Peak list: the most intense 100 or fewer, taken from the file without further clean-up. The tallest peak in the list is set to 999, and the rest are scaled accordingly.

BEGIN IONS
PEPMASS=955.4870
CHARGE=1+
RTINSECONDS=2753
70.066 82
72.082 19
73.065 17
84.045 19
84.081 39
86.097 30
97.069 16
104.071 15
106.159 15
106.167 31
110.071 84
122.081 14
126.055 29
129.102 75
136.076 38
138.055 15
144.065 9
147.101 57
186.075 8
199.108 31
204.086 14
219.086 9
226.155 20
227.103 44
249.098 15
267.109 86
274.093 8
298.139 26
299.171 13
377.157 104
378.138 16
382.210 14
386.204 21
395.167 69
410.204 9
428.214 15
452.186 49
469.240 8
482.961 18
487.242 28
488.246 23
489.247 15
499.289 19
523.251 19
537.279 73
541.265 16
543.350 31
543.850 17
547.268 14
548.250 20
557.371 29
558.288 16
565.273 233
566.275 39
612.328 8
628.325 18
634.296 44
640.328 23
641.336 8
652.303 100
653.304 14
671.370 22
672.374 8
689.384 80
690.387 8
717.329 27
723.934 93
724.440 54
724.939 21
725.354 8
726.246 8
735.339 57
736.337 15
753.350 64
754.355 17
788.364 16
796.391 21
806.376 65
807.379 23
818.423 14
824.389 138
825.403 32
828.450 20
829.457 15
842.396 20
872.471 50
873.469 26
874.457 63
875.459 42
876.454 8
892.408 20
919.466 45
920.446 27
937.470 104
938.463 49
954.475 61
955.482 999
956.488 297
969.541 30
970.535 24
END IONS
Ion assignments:
689.384	y7
818.423	y8
267.109	b2
395.167	b3
452.186	b4
565.273	b5
652.303	b6
753.350	b7
824.389	b8
671.370	y7-H2O
547.268	b5-H2O
548.250	b5-NH3
634.296	b6-H2O
735.339	b7-H2O
806.376	b8-H2O
537.279	a5
725.354	a7
796.391	a8
937.470	p-H2O
955.482	p
299.171	internal QGL
386.204	internal QGLS
428.214	internal EQGL
84.045	immonium E-H2O
86.097	immonium L/I
110.071	immonium H
566.275	b5 iso1
653.304	b6 iso1
672.374	y7-H2O iso1
690.387	y7 iso1
736.337	b7-H2O iso1
754.355	b7 iso1
807.379	b8-H2O iso1
956.488	p iso1
Peptide: HEQGLSTAL [99%]
Calculated mass: 954.4771 Da | Precursor error: +2.8 ppm | Backbone bonds with an ion: 8 of 8 | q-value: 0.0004 | Protein: Splicing factor 45 (RBM17, Q96I25) | Protein's organism: Homo sapiens | Measured neutral mass: 954.480 Da

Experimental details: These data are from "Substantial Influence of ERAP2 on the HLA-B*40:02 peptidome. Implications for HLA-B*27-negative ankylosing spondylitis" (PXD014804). The biological material was derived from Homo sapiens. The sample: strain: HMy2.C1R transfected with HLA-B*40:02; material: B lymphoblastoid cells; extract: HLA class I-bound peptides (W6/32 immunoaffinity, acid elution). No protease digestion was performed before the peptides were measured. The fragmentation method was HCD, and the measurements were made on Q Exactive.